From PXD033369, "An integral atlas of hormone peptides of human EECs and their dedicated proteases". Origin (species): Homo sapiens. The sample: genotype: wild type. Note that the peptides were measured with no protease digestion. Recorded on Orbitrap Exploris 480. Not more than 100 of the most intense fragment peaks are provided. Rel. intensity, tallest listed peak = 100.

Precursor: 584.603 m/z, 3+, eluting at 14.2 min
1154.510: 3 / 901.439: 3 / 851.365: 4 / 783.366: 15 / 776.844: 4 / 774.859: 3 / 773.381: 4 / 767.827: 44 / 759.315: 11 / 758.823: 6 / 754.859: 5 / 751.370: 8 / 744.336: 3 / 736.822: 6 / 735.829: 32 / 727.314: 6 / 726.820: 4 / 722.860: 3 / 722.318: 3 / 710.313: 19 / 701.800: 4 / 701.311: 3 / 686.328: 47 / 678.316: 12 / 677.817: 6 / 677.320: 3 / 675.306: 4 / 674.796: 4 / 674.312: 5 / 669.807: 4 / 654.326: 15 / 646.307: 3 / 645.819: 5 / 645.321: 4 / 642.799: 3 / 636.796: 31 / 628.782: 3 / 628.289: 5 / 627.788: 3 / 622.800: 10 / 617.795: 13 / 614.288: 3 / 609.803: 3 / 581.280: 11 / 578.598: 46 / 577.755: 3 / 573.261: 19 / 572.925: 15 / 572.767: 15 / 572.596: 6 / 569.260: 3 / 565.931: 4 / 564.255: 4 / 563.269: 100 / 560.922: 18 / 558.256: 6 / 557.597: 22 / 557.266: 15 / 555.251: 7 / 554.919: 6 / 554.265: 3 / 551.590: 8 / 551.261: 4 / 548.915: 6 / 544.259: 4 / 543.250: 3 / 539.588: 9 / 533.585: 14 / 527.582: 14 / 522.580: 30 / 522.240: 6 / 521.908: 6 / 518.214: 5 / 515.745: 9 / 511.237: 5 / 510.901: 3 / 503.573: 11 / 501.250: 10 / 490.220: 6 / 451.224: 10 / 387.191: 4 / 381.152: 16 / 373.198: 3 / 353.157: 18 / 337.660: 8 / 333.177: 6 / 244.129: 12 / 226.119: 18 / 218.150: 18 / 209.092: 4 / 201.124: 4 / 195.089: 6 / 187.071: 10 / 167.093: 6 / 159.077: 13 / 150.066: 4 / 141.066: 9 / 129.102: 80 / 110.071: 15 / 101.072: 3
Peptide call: GEGHHRVQENQM[Oxidation]DKA, 99%
Modified residues: oxidation on M12
Formula: C69H110N26O26S
Cleavages seen: 12 of 14
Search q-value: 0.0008
Source protein: Secretogranin-1 (CHGB, P05060)
Protein's organism: Homo sapiens
Observed mass: 1750.787 Da
Order not shown by the fragments: G1-E2, K14-A15
Fragment ions: 101.07 imm Q; 110.07 imm H; 159.08 a2; 167.09 y3++; 187.07 b2; 201.12 y2-NH3; 218.15 y2; 333.18 y3; 337.66 b6++; 353.16 a4; 381.15 b4; 387.19 b7++; 451.22 b8++; 490.22 a5; 503.57 y12+++; 515.75 b9++; 518.21 b5; 522.58 y13+++; 563.27 p-CH4SO+++; 564.26 b10-NH3++; 572.77 b10++; 578.60 p-H2O+++; 617.80 y10++; 627.79 b11-H2O++; 628.29 b11-NH3++; 636.80 b11++; 654.33 y11-CH4SO++; 674.31 b6; 677.32 y11-H2O++; 677.82 y11-NH3++; 686.33 y11++; 701.31 b12-H2O++; 701.80 b12-NH3++; 710.31 b12++; 722.32 y6; 722.86 y12-CH4SO++; 751.37 y13-CH4SO++; 754.86 y12++; 758.82 b13-H2O++; 759.32 b13-NH3++; 767.83 b13++; 773.38 b7; 774.86 y13-NH3++; 783.37 y13++; 851.37 y7; 901.44 b8